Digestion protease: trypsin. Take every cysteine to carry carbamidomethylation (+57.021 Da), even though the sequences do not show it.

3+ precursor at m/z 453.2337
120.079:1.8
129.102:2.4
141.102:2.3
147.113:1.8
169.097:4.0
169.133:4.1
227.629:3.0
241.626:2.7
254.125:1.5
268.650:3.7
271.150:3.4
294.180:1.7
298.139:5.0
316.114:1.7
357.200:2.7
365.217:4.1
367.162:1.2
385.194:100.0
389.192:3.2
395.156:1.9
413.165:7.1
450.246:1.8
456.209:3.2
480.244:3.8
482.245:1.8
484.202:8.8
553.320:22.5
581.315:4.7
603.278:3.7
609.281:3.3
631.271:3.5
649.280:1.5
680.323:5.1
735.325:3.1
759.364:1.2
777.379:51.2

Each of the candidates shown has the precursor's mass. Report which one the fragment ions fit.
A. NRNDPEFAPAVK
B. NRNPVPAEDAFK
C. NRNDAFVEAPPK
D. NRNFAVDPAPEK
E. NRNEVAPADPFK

B - NRNPVPAEDAFK.

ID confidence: 99%
Fragment annotation:
120.079  imm(F)
129.102  y1-H2O
141.102  int(PA-CO)
147.113  y1
169.097  int(PA)
241.626  b4 2+
254.125  b2-NH3
271.150  b2
294.180  y2
298.139  int(PAE)
316.114  int(AED)
357.200  a3
365.217  y3
385.194  b3
389.192  y7 2+
413.165  int(PAED)
480.244  y4
482.245  b4
484.202  int(PAEDA)
553.320  a5
581.315  b5
609.281  y5
631.271  int(PAEDAF)
680.323  y6
759.364  y7-H2O
777.379  y7